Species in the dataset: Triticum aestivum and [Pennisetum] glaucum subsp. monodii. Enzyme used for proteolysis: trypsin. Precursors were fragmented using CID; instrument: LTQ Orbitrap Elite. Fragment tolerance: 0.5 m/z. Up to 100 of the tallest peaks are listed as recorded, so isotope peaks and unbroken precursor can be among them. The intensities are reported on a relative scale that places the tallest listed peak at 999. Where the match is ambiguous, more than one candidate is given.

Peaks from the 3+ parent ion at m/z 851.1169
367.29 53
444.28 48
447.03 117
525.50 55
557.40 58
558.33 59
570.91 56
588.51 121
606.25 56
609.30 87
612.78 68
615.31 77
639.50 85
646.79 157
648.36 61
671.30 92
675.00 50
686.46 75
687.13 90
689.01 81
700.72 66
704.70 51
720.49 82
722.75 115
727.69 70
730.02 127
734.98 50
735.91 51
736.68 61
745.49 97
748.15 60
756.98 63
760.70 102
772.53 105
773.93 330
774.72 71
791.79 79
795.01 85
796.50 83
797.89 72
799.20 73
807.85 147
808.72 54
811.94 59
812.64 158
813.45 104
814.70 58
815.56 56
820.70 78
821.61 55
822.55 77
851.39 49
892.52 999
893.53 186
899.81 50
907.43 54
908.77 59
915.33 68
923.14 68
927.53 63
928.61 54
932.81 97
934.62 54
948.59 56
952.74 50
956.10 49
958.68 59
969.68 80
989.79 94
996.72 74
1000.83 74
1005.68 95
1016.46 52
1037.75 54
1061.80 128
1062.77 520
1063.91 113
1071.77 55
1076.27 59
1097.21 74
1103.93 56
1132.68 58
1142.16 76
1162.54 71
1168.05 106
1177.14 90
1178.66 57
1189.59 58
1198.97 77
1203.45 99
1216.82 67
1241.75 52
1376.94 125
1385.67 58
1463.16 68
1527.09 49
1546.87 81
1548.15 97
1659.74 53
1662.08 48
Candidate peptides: {"VVSYEAGK(carb)ALADEIGIPFLETSAK": "good, 85%"}
Formula: C115H183N27O38
Theoretical neutral mass: 2550.3217 Da
Mass error: +2.8 ppm
Share of listed intensity explained: 37%
Cleavages seen: 10 of 23
Neutral mass: 2550.329 Da
Order taken from the database: S3-A9, D12-E13, P17-S22
Assignments:
ion	m/z
y8^2	447.03
y11^2	588.51
b13^2	689.01
b14^2	745.49
b15^2	773.93
y8	892.52
y8 isotope	893.53
b9	948.59
y9	1005.68
b10	1061.80
y10	1062.77
y10 isotope	1063.91
b11	1132.68
b22^2	1168.05
y22^2	1177.14
b23^2	1203.45
b13	1376.94
b15	1546.87